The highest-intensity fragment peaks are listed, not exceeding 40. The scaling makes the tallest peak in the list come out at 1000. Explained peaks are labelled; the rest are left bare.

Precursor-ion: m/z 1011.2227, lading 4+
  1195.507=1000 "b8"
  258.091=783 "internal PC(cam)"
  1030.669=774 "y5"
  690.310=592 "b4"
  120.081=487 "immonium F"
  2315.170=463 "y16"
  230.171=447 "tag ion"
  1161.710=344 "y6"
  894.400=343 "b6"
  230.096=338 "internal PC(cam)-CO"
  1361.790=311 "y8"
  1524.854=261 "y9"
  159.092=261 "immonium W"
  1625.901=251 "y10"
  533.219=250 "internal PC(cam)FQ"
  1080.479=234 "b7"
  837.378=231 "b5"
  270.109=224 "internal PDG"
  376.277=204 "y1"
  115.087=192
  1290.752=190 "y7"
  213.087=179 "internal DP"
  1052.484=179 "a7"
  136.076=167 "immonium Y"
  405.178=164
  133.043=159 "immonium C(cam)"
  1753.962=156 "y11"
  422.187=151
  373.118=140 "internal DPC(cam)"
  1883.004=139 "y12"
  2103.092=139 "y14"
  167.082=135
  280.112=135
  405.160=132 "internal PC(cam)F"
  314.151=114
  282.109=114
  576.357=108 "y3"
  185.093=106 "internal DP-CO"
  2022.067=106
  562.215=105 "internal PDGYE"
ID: (tmt)-GC(cam)QDFGWDPC(cam)FQPDGYEQTYAEMPK(tmt)AEK(tmt)
Certainty: 99%
Other possibilities: none found
Formula: C171[13C]12H264N39[15N]3O55S3
Theoretical neutral mass: 4040.8628 Da
Share of listed intensity explained: 90%
Bond coverage: 17 of 27
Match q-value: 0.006
Organism: Homo sapiens
Order not fixed by the main ion series: G1-D4, P9-Q12, P13-D14, G15-Y16, P24-K25, A26-E27

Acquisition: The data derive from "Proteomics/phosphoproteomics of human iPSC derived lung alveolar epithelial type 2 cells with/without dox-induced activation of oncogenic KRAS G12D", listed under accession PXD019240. The origin of the sample is Homo sapiens. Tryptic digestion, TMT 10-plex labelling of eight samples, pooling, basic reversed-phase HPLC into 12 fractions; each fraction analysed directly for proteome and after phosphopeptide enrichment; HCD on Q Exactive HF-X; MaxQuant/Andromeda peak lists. The peptides result from digestion with trypsin. Acquired on Q Exactive HF-X. The software merged each recognised isotope cluster into one peak at charge 1.